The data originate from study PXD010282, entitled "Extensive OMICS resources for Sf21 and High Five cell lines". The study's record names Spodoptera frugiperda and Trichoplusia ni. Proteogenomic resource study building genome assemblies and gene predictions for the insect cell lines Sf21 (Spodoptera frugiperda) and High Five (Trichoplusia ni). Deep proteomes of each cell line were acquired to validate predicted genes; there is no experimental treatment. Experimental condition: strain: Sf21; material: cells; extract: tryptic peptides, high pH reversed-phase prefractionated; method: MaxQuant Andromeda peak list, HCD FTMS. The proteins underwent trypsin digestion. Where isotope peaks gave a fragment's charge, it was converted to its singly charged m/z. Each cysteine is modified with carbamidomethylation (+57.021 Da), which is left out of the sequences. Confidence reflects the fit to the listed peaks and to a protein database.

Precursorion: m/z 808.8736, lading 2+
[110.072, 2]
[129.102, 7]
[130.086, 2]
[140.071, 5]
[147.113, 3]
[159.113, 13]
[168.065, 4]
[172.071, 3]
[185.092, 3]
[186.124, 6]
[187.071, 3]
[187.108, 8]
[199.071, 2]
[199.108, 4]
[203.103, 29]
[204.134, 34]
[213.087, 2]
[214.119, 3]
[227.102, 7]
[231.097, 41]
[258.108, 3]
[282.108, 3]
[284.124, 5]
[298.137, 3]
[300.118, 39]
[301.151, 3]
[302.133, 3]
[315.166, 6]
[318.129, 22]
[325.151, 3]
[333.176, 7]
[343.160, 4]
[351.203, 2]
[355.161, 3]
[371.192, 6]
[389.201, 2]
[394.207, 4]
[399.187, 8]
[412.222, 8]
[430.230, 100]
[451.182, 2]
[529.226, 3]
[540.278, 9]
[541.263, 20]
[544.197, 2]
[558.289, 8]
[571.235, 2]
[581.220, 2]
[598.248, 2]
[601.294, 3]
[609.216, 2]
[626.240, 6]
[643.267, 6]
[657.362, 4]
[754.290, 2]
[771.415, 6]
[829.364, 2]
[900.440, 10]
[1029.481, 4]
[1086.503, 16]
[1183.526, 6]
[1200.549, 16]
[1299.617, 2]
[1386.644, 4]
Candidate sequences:
1) TESVNGEENVQPEGK: 99%
Formula: C65H105N19O29
Error: +0.1 ppm
Bond coverage: 12 of 14
Measured neutral mass: 1615.733 Da
Annotated peaks: 129.102: y1-H2O | 130.086: y1-NH3 | 147.113: y1 | 172.071: int NG | 186.124: y2-H2O | 187.071: int GE | 187.108: y2-NH3 | 199.108: int PE-CO | 203.103: a2 | 204.134: y2 | 213.087: b2-H2O | 214.119: int VN | 227.102: int PE | 231.097: b2 | 284.124: int PEG | 300.118: b3-H2O | 301.151: int SVN | 315.166: y3-H2O | 318.129: b3 | 325.151: int ENV-H2O | 333.176: y3 | 343.160: int ENV | 355.161: int QPE | 399.187: b4-H2O | 412.222: y4-H2O | 430.230: y4 | 540.278: y5-H2O | 541.263: y5-NH3 | 558.289: y5 | 571.235: b6-NH3 | 657.362: y6 | 900.440: y8 | 1029.481: y9 | 1086.503: y10 | 1183.526: y11-NH3 | 1200.549: y11 | 1299.617: y12 | 1386.644: y13